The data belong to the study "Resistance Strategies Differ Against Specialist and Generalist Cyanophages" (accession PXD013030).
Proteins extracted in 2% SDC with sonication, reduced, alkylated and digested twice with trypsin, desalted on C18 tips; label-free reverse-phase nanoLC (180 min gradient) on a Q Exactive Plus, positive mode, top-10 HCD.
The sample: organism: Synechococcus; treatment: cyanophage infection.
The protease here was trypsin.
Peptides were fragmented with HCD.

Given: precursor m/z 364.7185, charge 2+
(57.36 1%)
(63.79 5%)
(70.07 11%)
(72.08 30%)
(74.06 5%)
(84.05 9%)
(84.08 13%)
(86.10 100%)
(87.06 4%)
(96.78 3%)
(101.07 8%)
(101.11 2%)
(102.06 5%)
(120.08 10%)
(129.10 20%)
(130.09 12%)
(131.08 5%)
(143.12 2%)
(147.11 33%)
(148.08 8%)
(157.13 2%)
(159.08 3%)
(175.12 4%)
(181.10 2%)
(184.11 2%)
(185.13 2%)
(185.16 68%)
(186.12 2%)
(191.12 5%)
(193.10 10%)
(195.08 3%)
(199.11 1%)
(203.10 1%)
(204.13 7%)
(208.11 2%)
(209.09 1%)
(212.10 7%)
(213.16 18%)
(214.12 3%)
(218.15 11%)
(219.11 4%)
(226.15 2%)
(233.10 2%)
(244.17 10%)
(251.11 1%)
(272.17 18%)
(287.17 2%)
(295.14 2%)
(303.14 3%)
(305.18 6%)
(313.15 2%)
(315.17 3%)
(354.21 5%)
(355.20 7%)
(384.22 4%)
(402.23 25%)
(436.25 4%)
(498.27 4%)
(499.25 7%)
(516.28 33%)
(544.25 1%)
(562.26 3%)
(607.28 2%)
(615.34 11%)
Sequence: LVNPTGK
ID confidence: 70%
Not ruled out: IVNPTGK [25%]
Neutral mass: 727.422 Da
Peak identities, assuming the first: 86.10 -> immonium L/I, 185.16 -> a2, 516.28 -> y5, 147.11 -> y1, 72.08 -> immonium V, 402.23 -> y4, 129.10 -> y1-18, 213.16 -> b2, 84.08 -> immonium K-17, 130.09 -> y1-17, 70.07 -> immonium P, 615.34 -> y6, 204.13 -> y2, 212.10 -> internal NP, 499.25 -> y5-17, 305.18 -> y3, 131.08 -> internal TG-28, 74.06 -> immonium T, 498.27 -> y5-18, 87.06 -> immonium N, 384.22 -> y4-18, 159.08 -> internal TG, 214.12 -> internal VN, 184.11 -> internal NP-28, 313.15 -> internal NPT, 295.14 -> internal NPT-18, 287.17 -> y3-18, 186.12 -> y2-18, 181.10 -> internal PT-18, 101.11 -> immonium K, 199.11 -> internal PT